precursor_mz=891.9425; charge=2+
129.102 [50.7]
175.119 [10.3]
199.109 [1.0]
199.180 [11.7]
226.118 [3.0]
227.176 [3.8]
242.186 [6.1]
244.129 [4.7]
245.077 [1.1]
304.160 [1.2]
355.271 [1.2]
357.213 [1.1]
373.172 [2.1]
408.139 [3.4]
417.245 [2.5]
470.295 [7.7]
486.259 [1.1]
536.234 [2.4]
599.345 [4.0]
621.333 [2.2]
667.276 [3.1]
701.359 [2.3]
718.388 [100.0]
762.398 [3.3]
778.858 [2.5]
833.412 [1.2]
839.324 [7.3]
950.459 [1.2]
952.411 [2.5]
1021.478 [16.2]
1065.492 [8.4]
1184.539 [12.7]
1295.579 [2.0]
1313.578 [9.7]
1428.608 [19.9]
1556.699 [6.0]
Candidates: {"ILKDEYMGDPGFLER": 0.99}
PTMs: none
Elemental formula: C80H123N19O25S
Explained intensity: 79%
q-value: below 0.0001
Residues whose order the peaks leave open: M7-G8, G11-F12
Peak identities: 175.12 (y1+), 199.18 (a2+), 227.18 (b2+), 242.19 (int. LK), 244.13 (int. KD), 245.08 (int. DE), 304.16 (y2+), 355.27 (b3+), 357.21 (int. LKD), 373.17 (int. KDE), 408.14 (int. DEY), 417.25 (y3+), 470.30 (b4+), 486.26 (int. LKDE), 536.23 (int. KDEY), 599.35 (b5+), 621.33 (y5+), 701.36 (y6-NH3+), 718.39 (y6+), 762.40 (b6+), 778.86 (y13++), 833.41 (y7+), 950.46 (b8+), 1021.48 (y9+), 1065.49 (b9+), 1184.54 (y10+), 1295.58 (y11-H2O+), 1313.58 (y11+), 1428.61 (y12+), 1556.70 (y13+)

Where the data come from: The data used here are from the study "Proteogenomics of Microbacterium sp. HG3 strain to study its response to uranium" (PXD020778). Origin (species): Microbacterium sp. Sample conditions: strain: HG3. The peptides come from proteins digested with trypsin. The peptides were measured on Q Exactive HF.